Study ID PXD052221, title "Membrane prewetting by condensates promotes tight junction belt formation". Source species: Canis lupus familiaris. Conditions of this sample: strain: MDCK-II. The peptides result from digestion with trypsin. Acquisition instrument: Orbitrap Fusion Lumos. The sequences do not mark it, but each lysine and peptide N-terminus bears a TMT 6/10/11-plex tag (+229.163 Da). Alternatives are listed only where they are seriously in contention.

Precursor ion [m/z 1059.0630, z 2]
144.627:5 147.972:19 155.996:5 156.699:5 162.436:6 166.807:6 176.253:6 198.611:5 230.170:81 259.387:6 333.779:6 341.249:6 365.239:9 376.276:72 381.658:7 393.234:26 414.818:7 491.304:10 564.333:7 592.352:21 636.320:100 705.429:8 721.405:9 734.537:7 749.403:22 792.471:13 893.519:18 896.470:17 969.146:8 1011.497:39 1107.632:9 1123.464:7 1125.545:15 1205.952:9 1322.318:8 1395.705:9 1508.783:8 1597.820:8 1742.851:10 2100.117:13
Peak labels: 230.170 = tag ion | 365.239 = a1 | 376.276 = y1 | 393.234 = b1 | 491.304 = y2 | 592.352 = y3 | 636.320 = b3 | 705.429 = y4 | 721.405 = a4 | 749.403 = b4 | 792.471 = y5 | 893.519 = y6 | 896.470 = b5 | 1011.497 = b6 | 1125.545 = b7
Best match: YQDIFDNVTSLTDK
Probability: 99%
Other possibilities: nothing close
Modified residues: only the fixed ones | Chemical formula: C89[13C]8H151N19[15N]2O31 | Calculated mass: 2116.1094 Da | Precursor error: +1.0 ppm | Explained intensity: 71% | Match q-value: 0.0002 | Neutral mass: 2116.111 Da | Residues whose order the peaks leave open: Q2-D3